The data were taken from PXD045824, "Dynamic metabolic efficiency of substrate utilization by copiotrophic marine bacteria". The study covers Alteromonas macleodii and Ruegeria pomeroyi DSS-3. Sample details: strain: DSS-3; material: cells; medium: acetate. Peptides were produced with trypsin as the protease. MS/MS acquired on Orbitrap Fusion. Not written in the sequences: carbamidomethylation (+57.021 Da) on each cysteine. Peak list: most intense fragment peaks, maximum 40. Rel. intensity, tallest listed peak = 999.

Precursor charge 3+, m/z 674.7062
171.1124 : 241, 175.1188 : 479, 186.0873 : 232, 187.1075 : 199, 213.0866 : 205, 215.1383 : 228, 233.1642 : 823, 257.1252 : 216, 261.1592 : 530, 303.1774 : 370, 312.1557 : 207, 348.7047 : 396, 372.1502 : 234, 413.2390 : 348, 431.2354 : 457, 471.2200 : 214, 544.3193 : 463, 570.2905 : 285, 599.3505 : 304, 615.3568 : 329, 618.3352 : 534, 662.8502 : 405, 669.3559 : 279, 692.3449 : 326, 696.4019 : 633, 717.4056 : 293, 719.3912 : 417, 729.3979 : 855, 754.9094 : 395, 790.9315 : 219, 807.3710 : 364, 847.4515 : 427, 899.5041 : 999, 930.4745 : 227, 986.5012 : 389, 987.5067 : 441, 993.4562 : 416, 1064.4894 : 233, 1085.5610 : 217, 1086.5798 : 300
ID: AGQDVVVIGAGGVGLNAIQGAR - high
PTMs: none | Formula: C86H148N28O28 | Precursor error: -2.5 ppm | Explained intensity: 38% | Cleavages seen: 12 of 21 | Protein match: Oxidoreductase, zinc-binding dehydrogenase family (SPOA0430, Q5LKF1) | Location: 180-201 | Organism: Ruegeria pomeroyi | Neutral mass: 2021.097 Da | Order not fixed by the main ion series: A1-Q3, I8-V13, G14-L15, G20-A21
Assigned peaks: 175.12 is y1; 303.18 is y3; 431.24 is y4; 544.32 is y5; 615.36 is y6; 729.40 is y7; 899.50 is y9; 257.13 is b3; 372.15 is b4; 471.22 is b5; 570.29 is b6; 669.36 is b7; 186.09 is int GAG; 413.24 is int DVVV